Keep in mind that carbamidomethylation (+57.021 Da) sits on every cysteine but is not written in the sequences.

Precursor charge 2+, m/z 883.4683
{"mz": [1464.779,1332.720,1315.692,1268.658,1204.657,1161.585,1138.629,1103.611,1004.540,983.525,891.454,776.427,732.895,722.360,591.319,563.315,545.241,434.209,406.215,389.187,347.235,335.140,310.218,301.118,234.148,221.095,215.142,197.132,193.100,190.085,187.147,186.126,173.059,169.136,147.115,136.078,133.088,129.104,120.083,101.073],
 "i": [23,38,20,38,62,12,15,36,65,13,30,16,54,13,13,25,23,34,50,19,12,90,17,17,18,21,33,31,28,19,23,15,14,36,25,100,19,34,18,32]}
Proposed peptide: YGNVQTVIDNVSELSK
Estimated probability: 0.99
Other possibilities: n/a
Modifications: none; Calculated mass: 1764.8894 Da; Mass error: +18.5 ppm; Share of listed intensity explained: 63%; Cleavages seen: 12 of 15; Order not fixed by the main ion series: Y1-G2, N10-V11, S12-E13
Labelled peaks: 136.078 [imm Y], 335.140 [b3], 1004.540 [y9], 1204.657 [y11], 406.215 [a4], 1332.720 [y12], 1103.611 [y10], 129.104 [y1-H2O], 434.209 [b4], 101.073 [imm Q], 891.454 [y8], 193.100 [a2], 563.315 [y5], 147.115 [y1], 545.241 [b5-NH3], 221.095 [b2], 1315.692 [y12-NH3], 234.148 [y2], 776.427 [y7], 347.235 [y3]

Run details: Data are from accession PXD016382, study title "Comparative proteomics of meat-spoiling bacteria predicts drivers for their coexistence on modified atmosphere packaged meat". Sample conditions: material: bacterial cells; medium: meat simulation medium; time: exponential growth phase. The peptides come from proteins digested with trypsin. For these measurements the instrument was Q Exactive HF-X and fragmentation was done by HCD.